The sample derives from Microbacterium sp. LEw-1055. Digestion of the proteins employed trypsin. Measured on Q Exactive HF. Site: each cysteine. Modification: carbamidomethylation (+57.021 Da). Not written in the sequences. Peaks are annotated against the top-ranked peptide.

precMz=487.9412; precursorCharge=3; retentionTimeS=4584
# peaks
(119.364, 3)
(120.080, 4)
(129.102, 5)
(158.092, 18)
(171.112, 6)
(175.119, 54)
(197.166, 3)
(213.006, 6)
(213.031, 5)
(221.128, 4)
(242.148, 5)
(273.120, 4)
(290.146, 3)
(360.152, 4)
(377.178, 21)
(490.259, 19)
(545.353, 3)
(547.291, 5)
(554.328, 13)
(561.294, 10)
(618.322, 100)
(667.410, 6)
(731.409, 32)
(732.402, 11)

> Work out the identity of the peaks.
mz,ion
175.12,y1
290.15,y2
377.18,y3
490.26,y4
561.29,y5
547.29,b5
618.32,b6
731.41,b7
158.09,y1-NH3
273.12,y2-NH3
360.15,y3-NH3
554.33,b6-CH4SO
667.41,b7-CH4SO
171.11,int(LG)
242.15,int(LGA)

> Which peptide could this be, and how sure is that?
KM[Oxidation]ISAALLGALSDR
Est. probability: 99%
Other contenders: nothing close

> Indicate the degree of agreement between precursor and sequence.
Calculation gives m/z 487.9413, hence an error of -0.2 ppm.

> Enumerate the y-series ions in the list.
y1, y2, y3, y4 and y5.

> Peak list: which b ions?
b5, b6 and b7.

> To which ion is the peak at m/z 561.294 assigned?
That's y5 at m/z 561.294, in other words the last 5 residues (ALSDR), charge 1+.